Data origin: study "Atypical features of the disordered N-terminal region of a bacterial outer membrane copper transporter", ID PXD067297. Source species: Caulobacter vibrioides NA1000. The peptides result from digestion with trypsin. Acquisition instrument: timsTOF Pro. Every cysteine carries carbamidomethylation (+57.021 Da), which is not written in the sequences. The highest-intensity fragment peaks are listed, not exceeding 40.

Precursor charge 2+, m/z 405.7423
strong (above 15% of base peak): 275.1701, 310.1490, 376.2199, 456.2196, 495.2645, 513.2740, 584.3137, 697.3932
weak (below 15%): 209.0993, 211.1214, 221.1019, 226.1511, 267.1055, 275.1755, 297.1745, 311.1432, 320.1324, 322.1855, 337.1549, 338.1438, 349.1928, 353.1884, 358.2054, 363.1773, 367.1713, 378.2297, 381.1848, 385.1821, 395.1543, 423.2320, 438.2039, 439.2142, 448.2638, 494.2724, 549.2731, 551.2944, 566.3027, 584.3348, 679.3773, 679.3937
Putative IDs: {"IIAHTAGK": 0.99}
PTMs: none
Error: -7.3 ppm
Explained intensity: 70%
Backbone bonds with an ion: 5 of 7
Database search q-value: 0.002
Protein: Translation initiation factor IF-1 (infA, Q9A5V4)
Precursor neutral mass: 809.470 Da
What each peak is: 584.3137 = y6, 376.2199 = y4, 513.2740 = y5, 697.3932 = y7, 310.1490 = int(AHT), 275.1701 = y3, 495.2645 = y5-H2O, 423.2320 = int(IAHT), 679.3937 = y7-H2O, 358.2054 = y4-H2O, 381.1848 = int(AHTA), 566.3027 = y6-H2O, 322.1855 = int(IAH), 367.1713 = int(HTAG)